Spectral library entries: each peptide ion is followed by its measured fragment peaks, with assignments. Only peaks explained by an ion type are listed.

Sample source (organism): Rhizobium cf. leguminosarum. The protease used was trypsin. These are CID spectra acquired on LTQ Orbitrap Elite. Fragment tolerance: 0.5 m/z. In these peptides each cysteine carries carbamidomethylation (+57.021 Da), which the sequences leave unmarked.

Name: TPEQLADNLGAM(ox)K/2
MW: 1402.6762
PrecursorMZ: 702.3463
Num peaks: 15
422.0 18 y4
456.0 17 b4
569.1 20 b5
649.2 24 y6
693.2 100 precursor-H2O^2+
747.2 11 y7-NH3
755.2 19 b7
764.3 26 y7
835.3 59 y8
836.3 15 y8 isotope
948.3 39 y9
949.4 11 y9 isotope
964.3 18 b9-H2O
1076.5 16 y10
1205.6 12 y11
Chance of being right: 99%

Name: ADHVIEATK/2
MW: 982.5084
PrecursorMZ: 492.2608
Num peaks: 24
247.9 3 y2
305.9 7 b3-H2O
319.0 9 y3
324.0 17 b3
395.0 6 a4
399.0 81 y7^2+
405.0 7 b4-H2O
423.0 11 b4
424.0 2 b4 isotope
448.0 9 y4
456.6 13 y8^2+
483.2 100 precursor-H2O^2+
536.1 5 b5
537.1 2 b5 isotope
561.2 29 y5
562.2 7 y5 isotope
637.1 2 a6
660.3 25 y6
661.2 10 y6 isotope
665.2 7 b6
666.2 2 b6 isotope
736.2 4 b7
819.2 3 b8-H2O
837.2 8 b8
Chance of being right: 99%

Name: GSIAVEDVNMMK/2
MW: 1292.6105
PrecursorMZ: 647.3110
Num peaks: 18
240.0 10 b3-H2O
329.0 14 b4
369.1 10 y6^2+
409.1 13 y3
410.2 18 b5-H2O
428.1 22 b5
523.2 23 y4
575.2 22 y10^2+
638.2 28 precursor-H2O^2+
737.3 25 y6
753.4 11 b8-H2O
771.3 11 b8
866.3 100 y7
867.3 11 y7 isotope
885.4 12 b9
965.4 58 y8
1036.5 27 y9
1147.4 11 b11
Chance of being right: 99%

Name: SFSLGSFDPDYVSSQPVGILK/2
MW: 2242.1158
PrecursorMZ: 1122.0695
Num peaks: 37
561.1 5 b6-H2O
626.3 29 y6
627.3 10 y6 isotope
708.2 5 b7-H2O
737.4 6 y7-NH3
823.2 7 b8-H2O
824.2 4 b8-H2O isotope
841.3 28 b8
842.4 9 b8 isotope
928.4 41 y9
929.4 15 y9 isotope
961.6 8 y18^2+
1004.9 8 y19^2+
1027.5 22 y10
1028.5 7 y10 isotope
1053.4 5 b10
1190.6 11 y11
1191.6 8 y11 isotope
1198.5 6 b11-H2O
1216.5 6 b11
1297.5 11 b12-H2O
1298.6 5 b12-H2O isotope
1315.5 15 b12
1316.5 9 b12 isotope
1384.5 5 b13-H2O
1402.7 100 y13
1403.6 40 y13 isotope
1517.7 44 y14
1518.7 20 y14 isotope
1599.7 8 b15-H2O
1617.6 13 b15
1618.7 11 b15 isotope
1664.8 10 y15
1665.8 11 y15 isotope
1808.9 6 y17
1813.7 8 b17
1983.8 5 b19
Chance of being right: 90%

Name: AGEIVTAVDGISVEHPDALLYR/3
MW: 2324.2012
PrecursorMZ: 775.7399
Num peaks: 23
258.0 7 b3
371.0 11 b4
470.2 12 b5
471.0 3 b5 isotope
553.3 5 b6-H2O
571.2 8 b6
572.2 3 b6 isotope
642.3 8 b7
643.2 3 b7 isotope
650.3 6 y11^2+
735.3 24 y13^2+
741.4 9 b8
742.3 3 b8 isotope
792.9 30 y14^2+
842.8 52 y15^2+
845.8 3 b17^2+
856.4 5 b9
878.3 49 y16^2+
928.5 100 y17^2+
978.0 65 y18^2+
984.5 3 y8
1026.5 3 b11
1034.5 11 y19^2+
Chance of being right: 99%